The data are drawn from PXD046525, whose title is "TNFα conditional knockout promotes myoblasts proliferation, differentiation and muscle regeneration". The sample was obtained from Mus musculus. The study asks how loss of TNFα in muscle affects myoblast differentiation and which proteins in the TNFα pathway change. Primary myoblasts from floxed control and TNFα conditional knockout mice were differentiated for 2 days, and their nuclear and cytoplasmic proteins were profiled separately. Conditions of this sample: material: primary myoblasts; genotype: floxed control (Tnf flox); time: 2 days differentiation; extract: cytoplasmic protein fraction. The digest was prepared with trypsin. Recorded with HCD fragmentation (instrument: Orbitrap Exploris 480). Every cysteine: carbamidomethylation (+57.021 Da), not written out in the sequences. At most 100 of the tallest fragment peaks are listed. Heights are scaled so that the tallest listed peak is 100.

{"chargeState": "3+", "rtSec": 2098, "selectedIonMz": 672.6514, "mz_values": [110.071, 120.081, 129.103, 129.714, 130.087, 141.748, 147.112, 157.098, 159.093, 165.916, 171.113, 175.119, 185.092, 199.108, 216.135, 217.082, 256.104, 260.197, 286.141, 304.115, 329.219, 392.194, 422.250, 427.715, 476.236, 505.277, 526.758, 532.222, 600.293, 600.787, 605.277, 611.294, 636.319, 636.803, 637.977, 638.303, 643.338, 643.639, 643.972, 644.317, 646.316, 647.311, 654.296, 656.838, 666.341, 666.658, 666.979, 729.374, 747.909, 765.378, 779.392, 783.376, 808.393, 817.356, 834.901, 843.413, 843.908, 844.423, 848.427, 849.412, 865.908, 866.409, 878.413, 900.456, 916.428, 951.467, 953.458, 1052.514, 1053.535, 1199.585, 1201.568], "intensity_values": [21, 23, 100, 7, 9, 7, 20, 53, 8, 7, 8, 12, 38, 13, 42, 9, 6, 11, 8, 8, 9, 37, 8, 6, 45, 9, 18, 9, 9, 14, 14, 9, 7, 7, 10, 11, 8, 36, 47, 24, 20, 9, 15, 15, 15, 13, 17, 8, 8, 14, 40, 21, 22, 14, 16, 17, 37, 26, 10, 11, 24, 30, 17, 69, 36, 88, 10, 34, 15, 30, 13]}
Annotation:
- y1 +R, 175.119
- y5, 646.316
- y6 +H, 783.376
- y6^2, 392.194
- y7^2 +A, 427.715
- y8 +P, 951.467
- y8^2, 476.236
- y9 +T, 1052.514
- y9^2, 526.758
- y10 +F, 1199.585
- y10^2, 600.293
- y11^2 +I, 656.838
- y14^2 +SSE, 808.393
- y15^2 +N(+0.98), 865.908
- y16^2 +T, 916.428
- y17^3 +P, 643.639
- b2 +SP, 185.092
- b3 +T, 286.141
- b8, 817.356
- a2, 157.098
- prec-NH3^3, 666.979
- PT-CO internal, 171.113
- PT internal, 199.108
- TN(+0.98) internal, 217.082
- TN(+0.98)S internal, 304.115
- immonium H, 110.071
- immonium F, 120.081
- y17^3+i, 643.972
- y15^2+i, 866.409
Best hit: SPTN(+0.98)SSEIFTPAHEENVR [confident]
Mods: deamidation on N4
Formula: C85H130N24O33
Calculated monoisotopic mass: 2014.9232 Da
Error: +4.5 ppm
Bonds covered: 12 of 17
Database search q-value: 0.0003
Taxon: Mus musculus
Measured neutral mass: 2014.932 Da
Residues the ladder does not order: S5-E7, E14-V17